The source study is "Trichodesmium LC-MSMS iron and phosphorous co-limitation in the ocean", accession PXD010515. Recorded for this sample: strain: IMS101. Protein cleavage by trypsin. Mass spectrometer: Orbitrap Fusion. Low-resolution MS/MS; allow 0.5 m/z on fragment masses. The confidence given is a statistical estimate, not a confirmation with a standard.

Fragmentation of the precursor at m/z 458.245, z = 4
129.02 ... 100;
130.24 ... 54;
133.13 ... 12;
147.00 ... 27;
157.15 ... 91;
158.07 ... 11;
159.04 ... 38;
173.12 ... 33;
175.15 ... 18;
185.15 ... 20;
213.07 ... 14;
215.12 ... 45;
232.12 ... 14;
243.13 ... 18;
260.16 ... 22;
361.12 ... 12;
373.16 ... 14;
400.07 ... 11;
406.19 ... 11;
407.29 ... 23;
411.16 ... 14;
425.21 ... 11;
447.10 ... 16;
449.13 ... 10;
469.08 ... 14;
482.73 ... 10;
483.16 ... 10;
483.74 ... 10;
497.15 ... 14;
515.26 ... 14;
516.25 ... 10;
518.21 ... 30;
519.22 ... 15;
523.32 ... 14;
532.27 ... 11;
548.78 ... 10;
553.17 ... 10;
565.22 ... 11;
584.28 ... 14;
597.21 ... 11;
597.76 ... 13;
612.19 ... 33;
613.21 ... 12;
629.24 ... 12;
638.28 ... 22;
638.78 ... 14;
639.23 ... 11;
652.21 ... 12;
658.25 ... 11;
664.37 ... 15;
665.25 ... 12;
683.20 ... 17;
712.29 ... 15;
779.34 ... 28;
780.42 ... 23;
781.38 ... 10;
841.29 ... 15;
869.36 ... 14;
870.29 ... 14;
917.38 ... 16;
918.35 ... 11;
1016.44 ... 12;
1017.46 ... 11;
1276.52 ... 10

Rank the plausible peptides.
* ALEIKPDFHDAWFLK (0.99)

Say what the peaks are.
147.00 -> y1 +K | 260.16 -> y2 +L | 407.29 -> y3 +F | 664.37 -> y5 +AW | 779.34 -> y6 +D | 532.27 -> y8 2+ +FH | 638.28 -> y10 2+ +PD | 185.15 -> b2 +AL | 584.28 -> b10 2+ | 712.29 -> b12 2+ +AW | 129.02 -> y1-H2O | 243.13 -> y2-NH3 | 157.15 -> a2 | 159.04 -> imm(W)

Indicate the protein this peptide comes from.
Tetratricopeptide TPR_2 (Tery_3996, Q10XK5), residues 490 to 504.

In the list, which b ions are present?
b2, b10 and b12.